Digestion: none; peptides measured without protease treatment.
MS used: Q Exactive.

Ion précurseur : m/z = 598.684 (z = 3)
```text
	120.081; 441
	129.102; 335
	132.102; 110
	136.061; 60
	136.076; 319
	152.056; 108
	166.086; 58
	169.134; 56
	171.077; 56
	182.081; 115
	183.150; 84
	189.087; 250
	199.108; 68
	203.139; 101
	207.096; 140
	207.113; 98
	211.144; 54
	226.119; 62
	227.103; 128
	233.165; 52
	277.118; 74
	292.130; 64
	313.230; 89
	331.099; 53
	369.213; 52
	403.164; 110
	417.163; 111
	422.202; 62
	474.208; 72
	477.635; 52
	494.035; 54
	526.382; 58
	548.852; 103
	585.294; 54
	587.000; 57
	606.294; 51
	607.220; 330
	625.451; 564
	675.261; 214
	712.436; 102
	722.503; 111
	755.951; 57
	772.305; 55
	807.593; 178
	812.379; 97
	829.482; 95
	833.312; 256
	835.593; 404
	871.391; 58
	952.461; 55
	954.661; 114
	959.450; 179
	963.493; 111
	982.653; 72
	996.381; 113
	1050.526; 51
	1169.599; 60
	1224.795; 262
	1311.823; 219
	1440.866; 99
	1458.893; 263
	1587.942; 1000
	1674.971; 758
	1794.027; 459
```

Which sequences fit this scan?
VKRLKPLFNKSFEST (prob. 98%)

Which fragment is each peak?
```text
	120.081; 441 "F immonium"
	129.102; 335 "?"
	132.102; 110 "?"
	136.061; 60 "?"
	136.076; 319 "?"
	152.056; 108 "?"
	166.086; 58 "?"
	169.134; 56 "?"
	171.077; 56 "?"
	182.081; 115 "?"
	183.150; 84 "?"
	189.087; 250 "y2-H2O"
	199.108; 68 "?"
	203.139; 101 "?"
	207.096; 140 "y2"
	207.113; 98 "?"
	211.144; 54 "b2-NH3"
	226.119; 62 "?"
	227.103; 128 "?"
	233.165; 52 "?"
	277.118; 74 "FE internal"
	292.130; 64 "?"
	313.230; 89 "b5++"
	331.099; 53 "?"
	369.213; 52 "?"
	403.164; 110 "?"
	417.163; 111 "?"
	422.202; 62 "?"
	474.208; 72 "?"
	477.635; 52 "?"
	494.035; 54 "?"
	526.382; 58 "KRLK internal"
	548.852; 103 "b9++"
	585.294; 54 "y10++"
	587.000; 57 "?"
	606.294; 51 "?"
	607.220; 330 "?"
	625.451; 564 "b5"
	675.261; 214 "?"
	712.436; 102 "?"
	722.503; 111 "b6"
	755.951; 57 "?"
	772.305; 55 "?"
	807.593; 178 "a7"
	812.379; 97 "y7"
	829.482; 95 "b14-NH3++"
	833.312; 256 "?"
	835.593; 404 "b7"
	871.391; 58 "?"
	952.461; 55 "?"
	954.661; 114 "a8"
	959.450; 179 "y8"
	963.493; 111 "?"
	982.653; 72 "b8"
	996.381; 113 "?"
	1050.526; 51 "?"
	1169.599; 60 "y10"
	1224.795; 262 "b10"
	1311.823; 219 "b11"
	1440.866; 99 "b12-H2O"
	1458.893; 263 "b12"
	1587.942; 1000 "b13"
	1674.971; 758 "b14"
	1794.027; 459 "precursor"
```

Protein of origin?
Cation-dependent mannose-6-phosphate receptor (M6PR, P20645), residues 49 to 63.

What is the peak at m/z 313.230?
The signal at m/z 313.230 is annotated b5++: the first 5 residues (VKRLK), charge 2+.